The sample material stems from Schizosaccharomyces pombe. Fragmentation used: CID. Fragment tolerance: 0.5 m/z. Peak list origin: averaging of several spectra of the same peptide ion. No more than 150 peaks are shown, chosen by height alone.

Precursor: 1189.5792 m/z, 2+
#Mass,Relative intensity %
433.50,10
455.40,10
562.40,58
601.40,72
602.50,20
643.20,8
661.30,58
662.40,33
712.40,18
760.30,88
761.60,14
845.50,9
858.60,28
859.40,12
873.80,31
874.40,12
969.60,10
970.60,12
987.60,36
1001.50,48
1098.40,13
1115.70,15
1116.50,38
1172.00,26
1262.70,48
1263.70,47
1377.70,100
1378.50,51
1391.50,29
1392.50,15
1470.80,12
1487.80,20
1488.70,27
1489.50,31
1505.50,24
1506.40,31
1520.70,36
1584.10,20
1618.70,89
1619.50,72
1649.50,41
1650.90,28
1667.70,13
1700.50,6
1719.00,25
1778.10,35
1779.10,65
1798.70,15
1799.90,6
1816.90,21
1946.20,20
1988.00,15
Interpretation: Q(pyro)HAIEVVLQDFQEEQPLEDK
P(correct): 99%
Runners-up: none in contention
Share of listed intensity explained: 72%
Cleavages seen: 12 of 19
Source protein: Small ribosomal subunit protein mS26 (SPBC19F8.05, O60169)
Residues: 194-213
Fragment matches:
- y5, 601.40
- y7, 858.60
- y8, 987.60
- y9, 1115.70
- y10, 1262.70
- y11, 1377.70
- y12, 1505.50
- y13, 1618.70
- y15, 1816.90
- y16, 1946.20
- b4, 433.50
- b5, 562.40
- b6, 661.30
- b7, 760.30
- b8, 873.80
- b9, 1001.50
- b10, 1116.50
- b13, 1520.70
- b15, 1778.10
- b17, 1988.00
- y6-NH3, 712.40
- y8-H2O, 969.60
- y8-NH3, 970.60
- y12-H2O, 1487.80
- y12-NH3, 1488.70
- b6-H2O, 643.20
- a8, 845.50
- y5 13C, 602.50
- b6 13C, 662.40
- y7 13C, 859.40
- y11 13C, 1378.50
- y13 13C, 1619.50